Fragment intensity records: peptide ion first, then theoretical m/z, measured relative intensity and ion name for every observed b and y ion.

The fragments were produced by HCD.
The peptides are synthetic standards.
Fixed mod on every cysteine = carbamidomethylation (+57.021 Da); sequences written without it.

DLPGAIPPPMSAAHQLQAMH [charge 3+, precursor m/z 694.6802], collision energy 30
156.077 = 14 y1;
229.118 = 1 b2;
287.117 = 4 y2;
358.154 = 3 y3;
383.193 = 1 b4;
454.230 = 8 b5;
567.314 = 1 b6;
599.297 = 2 y5;
661.311 = 9 y12 2+;
709.837 = 29 y13 2+;
727.356 = 1 y6;
758.363 = 100 y14 2+;
814.905 = 3 y15 2+;
864.414 = 3 y7;
927.461 = 2 y18 2+;
1321.614 = 5 y12;
1418.667 = 3 y13;
1515.719 = 1 y14

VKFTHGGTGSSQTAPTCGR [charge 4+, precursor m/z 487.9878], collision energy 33
175.119 = 3 y1;
228.171 = 4 b2;
232.140 = 1 y2;
295.639 = 18 y5 2+;
307.176 = 1 b5 2+;
331.158 = 1 y6 2+;
364.198 = 1 b7 2+;
375.239 = 1 b3;
392.171 = 6 y3;
414.722 = 1 b8 2+;
443.233 = 2 b9 2+;
486.749 = 8 b10 2+;
493.219 = 13 y4;
530.265 = 10 b11 2+;
590.271 = 100 y5;
592.277 = 6 b18 3+;
594.294 = 6 b12 2+;
613.346 = 2 b5;
640.288 = 1 y13 2+;
644.818 = 2 b13 2+;
661.309 = 8 y6;
762.356 = 6 y7;
828.436 = 1 b8;
885.458 = 1 b9;
972.490 = 3 b10;
1059.522 = 2 b11;
1187.580 = 1 b12

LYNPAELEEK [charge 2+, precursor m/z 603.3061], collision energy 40
147.113 = 100 y1;
276.155 = 45 y2;
277.155 = 80 b2;
391.198 = 9 b3;
405.198 = 42 y3;
408.211 = 37 y7 2+;
518.282 = 68 y4;
647.325 = 37 y5;
718.362 = 43 y6;
815.415 = 92 y7;
929.457 = 26 y8;
930.457 = 11 b8

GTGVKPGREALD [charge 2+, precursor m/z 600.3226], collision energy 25
134.045 = 1 y1;
159.076 = 2 b2;
216.098 = 3 b3;
247.129 = 1 y2;
315.166 = 24 b4;
441.743 = 1 b9 2+;
443.243 = 18 y8 2+;
477.262 = 7 b10 2+;
492.777 = 2 y9 2+;
521.288 = 16 y10 2+;
533.804 = 31 b11 2+;
540.314 = 1 b6;
571.812 = 5 y11 2+;
660.331 = 3 y6;
753.437 = 1 b8;
757.384 = 100 y7;
885.479 = 25 y8;
953.516 = 2 b10;
984.547 = 1 y9;
1041.569 = 2 y10

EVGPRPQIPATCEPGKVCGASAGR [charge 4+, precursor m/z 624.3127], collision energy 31
175.119 = 9 y1;
229.118 = 11 b2;
339.653 = 5 y7 2+;
382.706 = 5 b7 2+;
390.210 = 4 y4;
453.235 = 7 y9 2+;
461.247 = 5 y5;
481.745 = 11 y10 2+;
487.775 = 4 b9 2+;
518.268 = 23 y6;
530.272 = 100 y11 2+;
539.921 = 48 y16 3+;
594.793 = 10 y12 2+;
674.808 = 23 y13 2+;
678.299 = 37 y7;
725.332 = 46 y14 2+;
731.358 = 4 b21 3+;
737.037 = 7 y21 3+;
756.044 = 52 y22 3+;
760.851 = 31 y15 2+;
764.405 = 39 b7;
777.367 = 30 y8;
809.377 = 91 y16 2+;
877.489 = 45 b8;
905.462 = 6 y9;
962.484 = 7 y10;
1045.579 = 4 b10;
1059.536 = 50 y11;
1188.579 = 5 y12

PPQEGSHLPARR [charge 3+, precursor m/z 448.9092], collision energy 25
175.119 = 7 y1;
195.113 = 2 b2;
250.159 = 18 y4 2+;
306.701 = 5 y5 2+;
323.171 = 1 b3;
367.167 = 23 b7 2+;
402.257 = 1 y3;
423.709 = 12 b8 2+;
447.257 = 8 y8 2+;
452.214 = 1 b4;
499.310 = 34 y4;
511.778 = 11 y9 2+;
575.807 = 23 y10 2+;
585.804 = 5 b11 2+;
596.267 = 2 b6;
612.394 = 2 y5;
624.334 = 100 y11 2+;
733.326 = 16 b7;
846.410 = 6 b8

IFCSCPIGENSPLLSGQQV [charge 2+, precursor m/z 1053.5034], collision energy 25
246.145 = 100 y2;
421.190 = 18 b3;
431.225 = 17 y4;
508.222 = 11 b4;
518.257 = 77 y5;
631.341 = 61 y6;
668.253 = 43 b5;
765.306 = 11 b6;
841.478 = 95 y8;
878.390 = 88 b7;
1042.553 = 25 y10;
1064.454 = 53 b9;
1178.497 = 17 b10;
1228.617 = 73 y12;
1265.529 = 65 b11;
1438.754 = 53 y14;
1588.750 = 49 b14;
1675.782 = 18 b15

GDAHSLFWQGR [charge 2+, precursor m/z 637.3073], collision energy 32
173.056 = 3 b2;
175.119 = 25 y1;
232.140 = 8 y2;
244.093 = 6 b3;
360.199 = 11 y3;
381.152 = 25 b4;
468.184 = 17 b5;
515.765 = 31 y8 2+;
546.278 = 24 y4;
551.283 = 20 y9 2+;
581.268 = 6 b6;
608.797 = 3 y10 2+;
693.347 = 40 y5;
728.336 = 6 b7;
806.431 = 45 y6;
893.463 = 100 y7;
914.416 = 3 b8;
1030.522 = 10 y8

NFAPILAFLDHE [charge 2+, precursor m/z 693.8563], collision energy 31
148.060 = 4 y1;
262.119 = 100 b2;
285.119 = 19 y2;
333.156 = 81 b3;
366.172 = 5 y6 2+;
400.146 = 33 y3;
422.714 = 2 y7 2+;
430.208 = 3 b4;
513.230 = 31 y4;
527.782 = 17 y9 2+;
563.301 = 2 y10 2+;
660.299 = 27 y5;
731.336 = 29 y6;
844.420 = 29 y7;
957.504 = 8 y8;
1054.557 = 74 y9;
1125.594 = 16 y10

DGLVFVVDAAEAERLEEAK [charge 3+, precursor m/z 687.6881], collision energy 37
147.113 = 56 y1;
173.056 = 15 b2;
218.150 = 22 y2;
286.140 = 100 b3;
385.208 = 13 b4;
608.812 = 10 y11 2+;
666.326 = 10 y12 2+;
715.860 = 13 y13 2+;
745.420 = 13 y6;
765.394 = 7 y14 2+;
874.463 = 10 y7;
945.500 = 16 y8;
1074.543 = 11 y9;
1145.580 = 14 y10;
1216.617 = 15 y11;
1331.644 = 35 y12;
1430.712 = 11 y13

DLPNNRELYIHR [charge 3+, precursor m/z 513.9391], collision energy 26
156.593 = 1 y2 2+;
175.119 = 2 y1;
213.135 = 1 y3 2+;
229.118 = 12 b2;
294.666 = 1 y4 2+;
312.178 = 2 y2;
326.171 = 1 b3;
351.208 = 1 y5 2+;
420.204 = 1 b7 2+;
425.262 = 3 y3;
476.746 = 1 b8 2+;
493.780 = 1 y7 2+;
550.802 = 2 y8 2+;
558.278 = 1 b9 2+;
588.325 = 3 y4;
607.823 = 7 y9 2+;
656.349 = 100 y10 2+;
683.349 = 1 b11 2+;
701.409 = 1 y5;
712.891 = 1 y11 2+;
830.452 = 1 y6;
839.401 = 1 b7;
952.485 = 1 b8;
1115.548 = 1 b9;
1228.632 = 1 b10

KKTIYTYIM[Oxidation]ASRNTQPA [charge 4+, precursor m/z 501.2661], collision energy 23
129.102 = 4 b2 2+;
187.108 = 100 y2;
257.197 = 1 b2;
317.700 = 1 b5 2+;
343.683 = 1 y6 2+;
368.224 = 1 b6 2+;
386.879 = 4 b9 3+;
410.558 = 1 b10 3+;
449.755 = 5 b7 2+;
471.329 = 1 b4;
491.603 = 1 b12 3+;
506.297 = 14 b8 2+;
529.617 = 3 b13 3+;
563.299 = 25 b14 3+;
579.815 = 9 b9 2+;
605.986 = 26 b15 3+;
615.334 = 5 b10 2+;
634.392 = 2 b5;
638.336 = 1 b16 3+;
658.850 = 2 b11 2+;
686.358 = 1 y6;
735.440 = 2 b6;
736.900 = 1 b12 2+;
793.922 = 2 b13 2+;
844.445 = 8 b14 2+;
898.503 = 4 b7;
1011.587 = 1 b8

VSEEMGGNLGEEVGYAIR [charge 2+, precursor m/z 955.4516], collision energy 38
175.119 = 48 y1;
187.108 = 18 b2;
288.203 = 13 y2;
316.150 = 9 b3;
359.240 = 23 y3;
445.193 = 14 b4;
522.303 = 10 y4;
579.325 = 50 y5;
678.393 = 40 y6;
807.436 = 34 y7;
936.479 = 17 y8;
993.500 = 100 y9;
1106.584 = 30 y10;
1220.627 = 13 y11;
1277.648 = 23 y12;
1334.670 = 56 y13;
1465.710 = 17 y14;
1594.753 = 1 y15

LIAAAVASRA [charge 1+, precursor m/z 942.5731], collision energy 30
227.175 = 17 b2;
246.156 = 15 y2;
298.213 = 46 b3;
333.188 = 18 y3;
369.250 = 100 b4;
404.225 = 20 y4;
440.287 = 20 b5;
539.355 = 60 b6;
574.331 = 11 y6;
610.392 = 28 b7;
645.368 = 12 y7;
697.424 = 15 b8;
853.525 = 77 b9